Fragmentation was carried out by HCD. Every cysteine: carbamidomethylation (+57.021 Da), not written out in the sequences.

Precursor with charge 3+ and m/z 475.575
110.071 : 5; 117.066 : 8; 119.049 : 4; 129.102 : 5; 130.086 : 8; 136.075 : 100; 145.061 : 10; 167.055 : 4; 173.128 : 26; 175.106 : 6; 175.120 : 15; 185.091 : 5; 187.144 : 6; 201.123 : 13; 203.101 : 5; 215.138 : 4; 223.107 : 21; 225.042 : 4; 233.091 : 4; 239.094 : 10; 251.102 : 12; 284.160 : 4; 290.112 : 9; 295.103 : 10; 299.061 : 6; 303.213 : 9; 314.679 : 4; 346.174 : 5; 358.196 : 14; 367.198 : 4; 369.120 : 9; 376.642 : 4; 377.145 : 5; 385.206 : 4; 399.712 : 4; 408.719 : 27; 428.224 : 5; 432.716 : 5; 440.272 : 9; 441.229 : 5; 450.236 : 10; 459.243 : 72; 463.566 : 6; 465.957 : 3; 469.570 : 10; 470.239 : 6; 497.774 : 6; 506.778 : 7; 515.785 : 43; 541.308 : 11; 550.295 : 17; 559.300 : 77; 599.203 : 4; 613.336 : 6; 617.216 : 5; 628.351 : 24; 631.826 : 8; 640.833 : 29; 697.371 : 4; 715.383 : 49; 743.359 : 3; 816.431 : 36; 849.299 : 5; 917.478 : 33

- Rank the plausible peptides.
  GSYSLTTSSTHKR [99%]

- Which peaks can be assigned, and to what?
  immonium Y at 136.075, y10++ at 559.300, y8++ at 459.243, y6 at 715.383, y9++ at 515.785, y7 at 816.431, y8 at 917.478, y11++ at 640.833, y7++ at 408.719, int SL-CO at 173.128, y5 at 628.351, int SY-CO at 223.107, y10-H2O++ at 550.295, y1 at 175.120, y6++ at 358.196, int SL at 201.123, int SY at 251.102, b2 at 145.061, y8-H2O++ at 450.236, parent-H2O+++ at 469.570, y3 at 440.272, y2 at 303.213, b3-H2O at 290.112, a2 at 117.066, y11-H2O++ at 631.826, y9-H2O++ at 506.778, int LT-CO at 187.144, int TT-CO at 175.106, int TT at 203.101, b4-H2O at 377.145, immonium H at 110.071, int TT-H2O at 185.091, y7-H2O++ at 399.712, int LT at 215.138, y6-H2O at 697.371, int SY-H2O at 233.091, y5++ at 314.679

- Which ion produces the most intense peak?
  m/z 136.075 is identified as immonium Y, representing the immonium ion of tyrosine.